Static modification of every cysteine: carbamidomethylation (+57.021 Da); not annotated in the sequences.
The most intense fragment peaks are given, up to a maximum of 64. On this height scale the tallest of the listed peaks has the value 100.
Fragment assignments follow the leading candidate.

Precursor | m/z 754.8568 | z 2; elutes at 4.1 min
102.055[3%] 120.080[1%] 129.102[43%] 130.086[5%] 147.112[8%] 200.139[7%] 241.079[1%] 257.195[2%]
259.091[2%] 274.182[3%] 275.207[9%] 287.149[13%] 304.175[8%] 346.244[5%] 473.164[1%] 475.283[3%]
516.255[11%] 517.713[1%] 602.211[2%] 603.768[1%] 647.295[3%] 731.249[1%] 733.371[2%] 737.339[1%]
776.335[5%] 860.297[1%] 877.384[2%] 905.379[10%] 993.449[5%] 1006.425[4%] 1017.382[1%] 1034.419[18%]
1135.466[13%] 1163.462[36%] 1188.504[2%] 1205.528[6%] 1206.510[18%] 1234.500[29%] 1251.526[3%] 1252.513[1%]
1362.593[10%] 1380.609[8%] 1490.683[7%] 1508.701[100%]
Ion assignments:
| m/z | ion |
|---|---|
| 147.112 | y1 |
| 275.207 | y2 |
| 346.244 | y3 |
| 475.283 | y4 |
| 733.371 | y6 |
| 993.449 | y8 |
| 1205.528 | y10 |
| 304.175 | b2 |
| 516.255 | b4 |
| 647.295 | b5 |
| 776.335 | b6 |
| 905.379 | b7 |
| 1034.419 | b8 |
| 517.713 | b8++ |
| 1163.462 | b9 |
| 1234.500 | b10 |
| 1362.593 | b11 |
| 129.102 | y1-H2O |
| 130.086 | y1-NH3 |
| 257.195 | y2-H2O |
| 1188.504 | y10-NH3 |
| 287.149 | b2-NH3 |
| 877.384 | a7 |
| 1006.425 | a8 |
| 1135.466 | a9 |
| 1206.510 | a10 |
| 1508.701 | precursor |
| 200.139 | int. AK |
| 241.079 | int. EE-H2O |
| 259.091 | int. EE |
| 473.164 | int. PDME |
| 602.211 | int. PDMEE |
| 731.249 | int. PDMEEE |
| 102.055 | immonium E |
| 120.080 | immonium F |
Candidates, best first:
* FRPDMEEEEAKK - 99%
Molecular formula: C64H101N17O23S
Calculated mass: 1507.6977 Da
Explained intensity: 94%
Backbone bonds with an ion: 9 of 11
Observed mass: 1507.699 Da

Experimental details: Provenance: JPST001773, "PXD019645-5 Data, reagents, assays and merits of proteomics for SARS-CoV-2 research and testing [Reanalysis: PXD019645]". The digest was prepared with trypsin. Recorded on Orbitrap Fusion Lumos.